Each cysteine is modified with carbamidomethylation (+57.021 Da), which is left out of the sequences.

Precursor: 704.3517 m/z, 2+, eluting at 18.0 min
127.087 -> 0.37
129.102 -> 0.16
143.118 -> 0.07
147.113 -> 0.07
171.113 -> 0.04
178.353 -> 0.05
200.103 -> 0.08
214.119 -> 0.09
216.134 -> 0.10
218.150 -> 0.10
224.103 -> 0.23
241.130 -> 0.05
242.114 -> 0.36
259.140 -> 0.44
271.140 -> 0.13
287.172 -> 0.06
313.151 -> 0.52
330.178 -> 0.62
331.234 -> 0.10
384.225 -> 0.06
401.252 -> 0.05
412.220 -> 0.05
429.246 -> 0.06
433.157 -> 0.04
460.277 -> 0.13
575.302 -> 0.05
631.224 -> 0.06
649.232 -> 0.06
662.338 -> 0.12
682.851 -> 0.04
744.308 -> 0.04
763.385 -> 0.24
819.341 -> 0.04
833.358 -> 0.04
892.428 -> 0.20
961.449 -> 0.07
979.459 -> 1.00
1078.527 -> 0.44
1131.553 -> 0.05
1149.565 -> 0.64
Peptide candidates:
1. SK(carb)AVSETSDELAK (fairly confident)
Molecular formula: C57H98N16O25; Mass error: -0.0 ppm; Explained intensity: 79%; Observed mass: 1406.689 Da
Peak assignments:
| m/z | ion |
|---|---|
| 979.459 | y9 |
| 1149.565 | y11 |
| 330.178 | b3 |
| 313.151 | b3-NH3 |
| 1078.527 | y10 |
| 259.140 | b2 |
| 242.114 | b2-NH3 |
| 763.385 | y7 |
| 892.428 | y8 |
| 129.102 | y1-H2O |
| 460.277 | y4 |
| 662.338 | y6 |
| 218.150 | y2 |
| 331.234 | y3 |
| 961.449 | y9-H2O |
| 147.113 | y1 |
| 143.118 | internal AV-CO |
| 429.246 | b4 |
| 1131.553 | y11-H2O |
| 401.252 | a4 |
| 412.220 | b4-NH3 |
| 575.302 | y5 |
| 241.130 | b2-H2O |
| 433.157 | internal ETSD |
| 171.113 | internal AV |

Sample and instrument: The sample was prepared from Arabidopsis thaliana. Sample details: material: whole seedlings; time: 11 days old. Digestion protease: trypsin. The fragmentation method was HCD, and the measurements were made on Orbitrap Fusion Lumos.